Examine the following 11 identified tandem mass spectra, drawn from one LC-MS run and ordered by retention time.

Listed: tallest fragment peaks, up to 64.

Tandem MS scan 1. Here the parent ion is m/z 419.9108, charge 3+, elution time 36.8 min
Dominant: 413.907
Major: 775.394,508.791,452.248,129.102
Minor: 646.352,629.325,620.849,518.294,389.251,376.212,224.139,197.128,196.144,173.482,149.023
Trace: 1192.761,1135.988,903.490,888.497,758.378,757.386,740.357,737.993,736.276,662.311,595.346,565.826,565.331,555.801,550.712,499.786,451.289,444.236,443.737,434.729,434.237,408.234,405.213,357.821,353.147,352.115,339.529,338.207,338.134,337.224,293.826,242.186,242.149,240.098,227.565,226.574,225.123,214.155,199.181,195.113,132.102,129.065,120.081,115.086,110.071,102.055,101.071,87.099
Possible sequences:
1. QLLKEQERTL - high
PTMs: none | Elemental formula: C54H96N16O18 | Precursor error: +1.4 ppm | Stretches of unproven order: R8-T9
Fragment matches:
prec-H2O^3+	413.907
y7^2+	452.248
y8^2+	508.791
y6	775.394
y5	646.352
b2-H2O	224.139
y4	518.294
y3	389.251
y5-NH3	629.325
imm E	102.055
y6-H2O	757.386
a2	214.155
y7	903.490
y8-H2O^2+	499.786
a1	101.071
y8^3+	339.529
y1	132.102
y7-NH3^2+ isotope	444.236
b5-NH3	595.346
internal-LK	242.186
y7-NH3^2+	443.737
b2-NH3	225.123
b3-H2O	337.224
b2	242.149
b3-NH3	338.207
y9^2+	565.331

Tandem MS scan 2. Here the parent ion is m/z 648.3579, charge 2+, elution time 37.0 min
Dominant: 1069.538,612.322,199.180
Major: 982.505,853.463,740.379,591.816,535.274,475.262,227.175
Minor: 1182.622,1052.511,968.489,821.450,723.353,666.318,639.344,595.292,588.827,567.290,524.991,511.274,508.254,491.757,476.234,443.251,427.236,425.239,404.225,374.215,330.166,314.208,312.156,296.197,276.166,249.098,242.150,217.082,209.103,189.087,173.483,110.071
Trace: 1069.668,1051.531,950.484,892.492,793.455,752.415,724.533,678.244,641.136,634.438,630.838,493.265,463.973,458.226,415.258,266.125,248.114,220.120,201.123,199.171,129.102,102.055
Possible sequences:
1. LLSELQHAQRT - high
PTMs: none | Elemental formula: C55H94N18O18 | Precursor error: +1.5 ppm | Stretches of unproven order: none
Fragment matches:
y9	1069.538
y5	612.322
a2	199.180
y9^2+	535.274
y6	740.379
y4	475.262
y7	853.463
b2	227.175
y8	982.505
y10^2+	591.816
internal-SE	217.082
imm H	110.071
internal-LSE	330.166
y3	404.225
b4	443.251
y2	276.166
b3	314.208
y5-NH3	595.292
y8^2+	491.757
y6-NH3	723.353
b10^2+	588.827
b3-H2O	296.197
internal-SE-CO	189.087
internal-LSE-H2O	312.156
y7^2+	427.236
b4-H2O	425.239
y10	1182.622
y9-NH3	1052.511
internal-HA	209.103
b7	821.450
internal-LQ	242.150
internal-ELQH	508.254
internal-SELQ	458.226
b8	892.492
a7	793.455
internal-QH	266.125
y1-H2O	102.055
internal-HAQR	493.265
y9-H2O	1051.531
a4	415.258
internal-LS	201.123

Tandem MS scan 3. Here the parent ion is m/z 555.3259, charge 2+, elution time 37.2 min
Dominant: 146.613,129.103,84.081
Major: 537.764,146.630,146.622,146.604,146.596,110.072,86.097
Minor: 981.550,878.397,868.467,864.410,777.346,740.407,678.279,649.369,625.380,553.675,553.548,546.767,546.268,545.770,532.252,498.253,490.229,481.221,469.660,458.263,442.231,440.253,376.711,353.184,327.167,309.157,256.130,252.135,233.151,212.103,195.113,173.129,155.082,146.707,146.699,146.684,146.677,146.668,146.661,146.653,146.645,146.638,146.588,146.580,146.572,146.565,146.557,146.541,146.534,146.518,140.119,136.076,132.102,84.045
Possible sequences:
1. KLQDLIHRS - fairly high
PTMs: none | Elemental formula: C48H84N16O14 | Precursor error: +1.8 ppm | Stretches of unproven order: L5-S9
Fragment matches:
imm K-NH3	84.081
imm L/I	86.097
imm H	110.072
y7	868.467
imm Q-NH3	84.045
y5	625.380
y8	981.550
y6	740.407

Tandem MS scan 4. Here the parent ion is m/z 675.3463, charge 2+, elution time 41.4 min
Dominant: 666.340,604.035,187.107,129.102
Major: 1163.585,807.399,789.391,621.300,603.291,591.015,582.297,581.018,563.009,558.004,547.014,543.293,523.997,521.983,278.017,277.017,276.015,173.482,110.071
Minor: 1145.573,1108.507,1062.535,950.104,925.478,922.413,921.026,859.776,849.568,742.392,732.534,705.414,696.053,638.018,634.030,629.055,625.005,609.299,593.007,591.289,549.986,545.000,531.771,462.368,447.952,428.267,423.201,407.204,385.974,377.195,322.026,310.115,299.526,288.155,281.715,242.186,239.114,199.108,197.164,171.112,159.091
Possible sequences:
1. KIWDPTPSHTPA - high
PTMs: none | Elemental formula: C62H92N16O18 | Precursor error: +0.4 ppm | Stretches of unproven order: K1-I2, P5-T6, P7-S8, P11-A12
Fragment matches:
y2	187.107
prec-H2O^2+	666.340
b10	1163.585
imm H	110.071
b4	543.293
y8	807.399
y8-H2O	789.391
b10^2+	582.297
internal-PTPSHT	621.300
y6-H2O	591.289
b9	1062.535
b10-H2O	1145.573
b3	428.267
y4-H2O	407.204
b2	242.186
y3	288.155
y6	609.299
y10	1108.507
b8	925.478
b9^2+	531.771
imm W	159.091
internal-TPSH	423.201

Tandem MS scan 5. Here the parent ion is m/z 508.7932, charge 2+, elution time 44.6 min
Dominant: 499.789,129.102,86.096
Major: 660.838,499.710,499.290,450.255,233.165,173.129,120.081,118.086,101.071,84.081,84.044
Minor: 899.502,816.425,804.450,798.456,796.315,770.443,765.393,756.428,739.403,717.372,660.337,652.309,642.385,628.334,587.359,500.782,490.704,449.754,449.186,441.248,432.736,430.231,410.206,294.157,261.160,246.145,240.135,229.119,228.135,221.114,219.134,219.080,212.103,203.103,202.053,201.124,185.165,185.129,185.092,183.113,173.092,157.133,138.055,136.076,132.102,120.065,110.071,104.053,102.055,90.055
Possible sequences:
1. FLKPTPNTV - high
PTMs: none | Elemental formula: C48H77N11O13 | Precursor error: +1.6 ppm | Stretches of unproven order: F1-L2, P4-T5, P6-N7
Fragment matches:
imm L/I	86.096
prec-H2O^2+	499.789
imm F	120.081
imm K-NH3	84.081
a2	233.165
b8^2+	450.255
y1	118.086
y7	756.428
y2-H2O	201.124
y2	219.134
b7	798.456
b8	899.502
b2	261.160
y6	628.334
b8-H2O^2+	441.248
y4	430.231
b5	587.359
internal-PTPN	410.206
y7-NH3	739.403

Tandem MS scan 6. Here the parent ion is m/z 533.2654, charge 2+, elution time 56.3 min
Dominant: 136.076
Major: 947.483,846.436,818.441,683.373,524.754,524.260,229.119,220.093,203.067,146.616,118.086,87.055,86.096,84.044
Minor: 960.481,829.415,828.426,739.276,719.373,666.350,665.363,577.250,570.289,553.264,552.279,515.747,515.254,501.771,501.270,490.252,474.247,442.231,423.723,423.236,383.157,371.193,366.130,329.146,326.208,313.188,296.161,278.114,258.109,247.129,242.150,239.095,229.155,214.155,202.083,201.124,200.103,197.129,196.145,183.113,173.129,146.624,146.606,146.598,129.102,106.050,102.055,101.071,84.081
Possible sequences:
1. QLAQELYNS - high
PTMs: none | Elemental formula: C46H72N12O17 | Precursor error: +2.3 ppm | Stretches of unproven order: Q1-L2, Q4-E5
Fragment matches:
imm Y	136.076
b6	683.373
imm L/I	86.096
y2	220.093
b7	846.436
prec-NH3^2+	524.754
y2-NH3	203.067
a7	818.441
imm E-H2O	84.044
imm N	87.055
prec-H2O^2+	524.260
internal-YN	278.114
imm E	102.055
y2-H2O	202.083
b5	570.289
internal-AQ	200.103
b5-H2O	552.279
a1	101.071
y3	383.157
y3-NH3	366.130
y1	106.050
b6-H2O	665.363
b5-NH3	553.264
b3	313.188
internal-QE	258.109
b2	242.150
a2	214.155
internal-AQE	329.146
b7-H2O	828.426
b4-H2O	423.236
internal-QEL	371.193
b6-NH3	666.350
b7-NH3	829.415
b3-NH3	296.161
b8	960.481
internal-LAQE	442.231

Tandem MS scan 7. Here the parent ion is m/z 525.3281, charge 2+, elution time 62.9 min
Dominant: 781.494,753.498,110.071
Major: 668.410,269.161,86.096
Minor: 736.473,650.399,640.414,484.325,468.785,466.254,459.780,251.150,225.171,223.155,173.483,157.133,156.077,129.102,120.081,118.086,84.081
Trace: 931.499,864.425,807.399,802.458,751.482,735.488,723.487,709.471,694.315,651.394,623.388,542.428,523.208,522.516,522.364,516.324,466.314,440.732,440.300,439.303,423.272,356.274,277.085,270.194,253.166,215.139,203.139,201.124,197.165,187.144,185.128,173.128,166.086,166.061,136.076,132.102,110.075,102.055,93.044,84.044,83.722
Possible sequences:
1. RLLTPSIHL - high
PTMs: none | Elemental formula: C48H84N14O12 | Precursor error: +2.2 ppm | Stretches of unproven order: R1-L2, L3-T4, P5-S6
Fragment matches:
imm H	110.071
a7	753.498
b7	781.494
imm L/I	86.096
y2	269.161
b6	668.410
b8^2+	459.780
a6	640.414
b6-H2O	650.399
y2-H2O	251.150
b4	484.325
internal-SI-CO	173.128
y1	132.102
b2-NH3	253.166
internal-LT-CO	187.144
b4-H2O	466.314
prec-H2O^2+	516.324
internal-LT	215.139
b2	270.194
internal-SI	201.124

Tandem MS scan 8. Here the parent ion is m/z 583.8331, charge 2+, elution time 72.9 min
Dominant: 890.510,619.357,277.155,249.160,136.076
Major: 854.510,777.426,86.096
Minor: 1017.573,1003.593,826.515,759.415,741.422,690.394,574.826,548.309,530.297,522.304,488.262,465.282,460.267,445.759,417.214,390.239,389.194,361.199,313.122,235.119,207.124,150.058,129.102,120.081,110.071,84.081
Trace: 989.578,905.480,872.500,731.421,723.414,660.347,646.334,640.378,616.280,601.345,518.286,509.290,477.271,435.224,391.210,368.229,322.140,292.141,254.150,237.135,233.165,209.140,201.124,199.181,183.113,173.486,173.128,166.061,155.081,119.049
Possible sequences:
1. YLLSAPGPHVL - high
PTMs: none | Elemental formula: C56H87N13O14 | Precursor error: +1.8 ppm | Stretches of unproven order: H9-V10
Fragment matches:
y6	619.357
imm Y	136.076
a2	249.160
y9	890.510
b2	277.155
y8	777.426
imm L/I	86.096
y7	690.394
internal-PGPHV	488.262
b5	548.309
internal-PGPH	389.194
internal-PH	235.119
b3	390.239
b5-H2O	530.297
y4	465.282
y8-H2O	759.415
imm H	110.071
internal-PH-CO	207.124
y10	1003.593
y9^2+	445.759
prec-H2O^2+	574.826
y5	522.304
b4	477.271
internal-LS	201.124
internal-LS-H2O	183.113
internal-GPH	292.141
y3	368.229
internal-PG	155.081
internal-HV	237.135
y9-H2O	872.500
internal-LS-CO	173.128
b10^2+	518.286
internal-GPHV	391.210
internal-HV-CO	209.140
Further peaks fit a co-eluting peptide: RLLQETLYM, 2+, precursor 583.82. Ions: y1 150.058, y2 313.122, b5 640.378, b6 741.422, b7 854.510, b8 1017.573

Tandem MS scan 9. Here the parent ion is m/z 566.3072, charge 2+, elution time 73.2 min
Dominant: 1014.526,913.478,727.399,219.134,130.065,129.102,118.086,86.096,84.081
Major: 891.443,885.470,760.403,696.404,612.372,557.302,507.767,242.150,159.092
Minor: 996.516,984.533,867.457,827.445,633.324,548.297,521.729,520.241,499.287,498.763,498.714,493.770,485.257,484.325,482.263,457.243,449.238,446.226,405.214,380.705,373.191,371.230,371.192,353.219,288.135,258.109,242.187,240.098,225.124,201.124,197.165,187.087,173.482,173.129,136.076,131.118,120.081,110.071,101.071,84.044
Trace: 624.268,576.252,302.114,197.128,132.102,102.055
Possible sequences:
1. KLEQLDWTV - high
PTMs: none | Elemental formula: C52H82N12O16 | Precursor error: +2.4 ppm | Stretches of unproven order: K1-L2
Fragment matches:
b7	913.478
imm L/I	86.096
b8	1014.526
y1	118.086
y2	219.134
imm K-NH3	84.081
b6	727.399
prec-H2O^2+	557.302
b8^2+	507.767
imm W	159.092
internal-QL	242.150
b5	612.372
y2-H2O	201.124
b8-H2O	996.516
y3	405.214
b8-H2O^2+	498.763
b3	371.230
internal-LEQ	371.192
imm E-H2O	84.044
b3-H2O	353.219
y4	520.241
b7^2+	457.243
internal-EQ	258.109
imm Q	101.071
internal-EQ-H2O	240.098
b2	242.187
internal-WT	288.135
b4	499.287
y5	633.324
b4-NH3	482.263
imm E	102.055
internal-DW	302.114

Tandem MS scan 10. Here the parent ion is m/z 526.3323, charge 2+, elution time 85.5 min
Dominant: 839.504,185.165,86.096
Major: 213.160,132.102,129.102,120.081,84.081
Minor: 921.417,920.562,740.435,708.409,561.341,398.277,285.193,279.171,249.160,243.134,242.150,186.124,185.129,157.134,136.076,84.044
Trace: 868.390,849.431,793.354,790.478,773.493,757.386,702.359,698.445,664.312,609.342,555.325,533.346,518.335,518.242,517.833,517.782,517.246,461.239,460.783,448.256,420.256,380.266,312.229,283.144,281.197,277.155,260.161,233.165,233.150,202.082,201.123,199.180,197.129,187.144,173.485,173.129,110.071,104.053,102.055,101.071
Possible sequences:
1. VIVGKIYFL - high
PTMs: none | Elemental formula: C54H86N10O11 | Precursor error: +2.2 ppm | Stretches of unproven order: V1-I2, G4-Y7
Fragment matches:
imm L/I	86.096
a2	185.165
y7	839.504
b2	213.160
imm F	120.081
y1	132.102
imm K-NH3	84.081
internal-IVGK	398.277
y6	740.435
imm Y	136.076
internal-GK	186.124
y2	279.171
internal-VGK	285.193
b8	920.562
internal-IY-CO	249.160
b7	773.493
b3	312.229
internal-IY	277.155
y7^2+	420.256
b8^2+	460.783

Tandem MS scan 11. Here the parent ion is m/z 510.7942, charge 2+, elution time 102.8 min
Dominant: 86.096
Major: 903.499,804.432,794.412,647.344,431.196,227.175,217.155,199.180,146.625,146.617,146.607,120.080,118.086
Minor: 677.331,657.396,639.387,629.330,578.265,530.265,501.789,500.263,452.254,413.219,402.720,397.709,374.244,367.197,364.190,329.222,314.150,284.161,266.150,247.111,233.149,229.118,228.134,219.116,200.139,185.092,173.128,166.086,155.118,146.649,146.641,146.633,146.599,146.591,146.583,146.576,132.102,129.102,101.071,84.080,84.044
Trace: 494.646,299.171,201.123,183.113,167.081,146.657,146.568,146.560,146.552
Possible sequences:
1. LLFPSVM(+15.99)VV - high
PTMs: oxidation on M7 | Elemental formula: C49H81N9O12S | Precursor error: +1.3 ppm | Stretches of unproven order: P4-V6
Fragment matches:
imm L/I	86.096
b2	227.175
a2	199.180
y6	647.344
b7	804.432
imm F	120.080
y1	118.086
b8	903.499
y7	794.412
internal-PSVM(+15.99)	431.196
y2	217.155
b3	374.244
y3	364.190
internal-PSVM(+15.99)V	530.265
internal-PSV-H2O	266.150
b6	657.396
internal-VM(+15.99)	247.111
internal-VM(+15.99)-CO	219.116
internal-PSV	284.161
prec-H2O^2+	501.789
b6-H2O	639.387
internal-PS	185.092
y6-H2O	629.330
internal-PS-H2O	167.081

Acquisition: The sample was sourced from Homo sapiens. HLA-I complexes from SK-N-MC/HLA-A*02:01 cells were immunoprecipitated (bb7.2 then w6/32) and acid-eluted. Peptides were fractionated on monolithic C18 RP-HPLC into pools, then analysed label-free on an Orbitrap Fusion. Sample details: run type: fraction series; strain: SK-N-MC expressing HLA-A*02:01; material: cells; health: Ewing sarcoma; treatment: interferon gamma; dose: 100 IU/mL; time: 24 h; extract: HLA class I peptides (bb7.2 immunoprecipitation); fraction: 5. Note that the peptides were measured with no protease digestion. Precursors were fragmented using HCD; instrument: Orbitrap Fusion.